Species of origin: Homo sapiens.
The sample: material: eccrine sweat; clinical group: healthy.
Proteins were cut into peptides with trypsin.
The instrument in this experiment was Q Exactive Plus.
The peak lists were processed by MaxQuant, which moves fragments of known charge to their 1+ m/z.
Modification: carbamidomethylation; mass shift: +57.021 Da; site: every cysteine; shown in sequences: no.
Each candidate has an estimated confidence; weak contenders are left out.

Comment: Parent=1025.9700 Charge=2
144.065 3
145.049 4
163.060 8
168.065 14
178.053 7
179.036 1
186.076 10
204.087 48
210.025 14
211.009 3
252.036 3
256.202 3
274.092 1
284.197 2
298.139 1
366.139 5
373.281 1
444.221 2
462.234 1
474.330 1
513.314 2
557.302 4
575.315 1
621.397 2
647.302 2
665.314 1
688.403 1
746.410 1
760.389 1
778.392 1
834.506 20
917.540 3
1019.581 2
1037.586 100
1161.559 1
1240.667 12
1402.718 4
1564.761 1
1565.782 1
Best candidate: VN(HexNAc2Hex5)FTILK
Match probability: 0.90
Molecular formula: C86H143N11O45
Mass error: +0.7 ppm
Bonds covered: 5 of 6
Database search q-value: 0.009
Organism: Homo sapiens
Neutral mass: 2049.925 Da
Stretches of unproven order: V1-N2
Fragment ions: {"144.065": "ox HexNAc fragment", "168.065": "ox HexNAc-2H2O", "186.076": "ox HexNAc-H2O", "204.087": "ox HexNAc", "366.139": "ox HexHexNAc", "373.281": "y3", "444.221": "b4-H2O", "462.234": "b4", "474.330": "y4", "575.315": "b5", "621.397": "y5", "688.403": "b6", "834.506": "Y0", "1037.586": "Y1", "1240.667": "Y2", "1402.718": "Y3", "1564.761": "Y4"}